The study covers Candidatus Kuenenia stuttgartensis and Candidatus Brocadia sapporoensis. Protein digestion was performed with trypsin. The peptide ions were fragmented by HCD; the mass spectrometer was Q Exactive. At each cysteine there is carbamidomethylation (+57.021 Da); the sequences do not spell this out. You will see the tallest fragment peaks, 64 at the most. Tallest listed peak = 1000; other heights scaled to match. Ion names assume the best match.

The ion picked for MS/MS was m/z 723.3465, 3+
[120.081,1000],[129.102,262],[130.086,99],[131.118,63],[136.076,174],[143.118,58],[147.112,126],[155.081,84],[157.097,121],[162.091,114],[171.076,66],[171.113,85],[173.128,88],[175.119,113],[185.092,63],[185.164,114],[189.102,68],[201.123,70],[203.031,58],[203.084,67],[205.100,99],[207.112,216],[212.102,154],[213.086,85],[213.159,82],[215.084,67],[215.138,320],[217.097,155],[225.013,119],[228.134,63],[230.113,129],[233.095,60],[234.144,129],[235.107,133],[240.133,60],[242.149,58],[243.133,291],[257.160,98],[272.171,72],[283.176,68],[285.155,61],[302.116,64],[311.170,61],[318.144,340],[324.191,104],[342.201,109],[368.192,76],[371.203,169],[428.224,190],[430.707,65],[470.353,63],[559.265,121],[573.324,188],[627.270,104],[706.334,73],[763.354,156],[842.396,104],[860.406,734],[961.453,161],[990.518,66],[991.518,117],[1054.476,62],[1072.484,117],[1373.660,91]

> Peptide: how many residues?
Its length is 22 residues.

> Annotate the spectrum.
147.112 is y1; 234.144 is y2; 371.203 is y3; 428.224 is y4; 559.265 is y5; 706.334 is y6; 763.354 is y7; 860.406 is y8; 430.707 is y8^2+; 961.453 is y9; 1373.660 is y14; 235.107 is b2; 129.102 is y1-H2O; 130.086 is y1-NH3; 842.396 is y8-H2O; 1072.484 is y10-NH3; 217.097 is b2-H2O; 318.144 is b3-H2O; 207.112 is a2; 143.118 is internal GL-CO; 155.081 is internal PG; 157.097 is internal VG; 171.113 is internal GL; 173.128 is internal TV-CO; 201.123 is internal TV; 203.084 is internal MA; 205.100 is internal TM-CO; 212.102 is internal QT-H2O; 215.084 is internal TM-H2O; 228.134 is internal GGL; 230.113 is internal QT; 233.095 is internal TM; 242.149 is internal LQ; 285.155 is internal GGGL; 627.270 is internal PGFMGH; 120.081 is immonium F

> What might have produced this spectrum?
1) FSTMAGTVGGGLQTPGFMGHSK (99%)

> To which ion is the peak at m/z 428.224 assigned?
m/z 428.224 is due to y4, that is, the last 4 residues (GHSK), charge 1+.

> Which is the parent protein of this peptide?
CO-methylating acetyl-CoA synthase (acsB, Q1PYY9, Kuenenia stuttgartiensis), residues 627 to 648.

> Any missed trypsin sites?
None were missed.

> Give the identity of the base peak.
m/z 120.081 represents immonium F, namely the immonium ion of phenylalanine.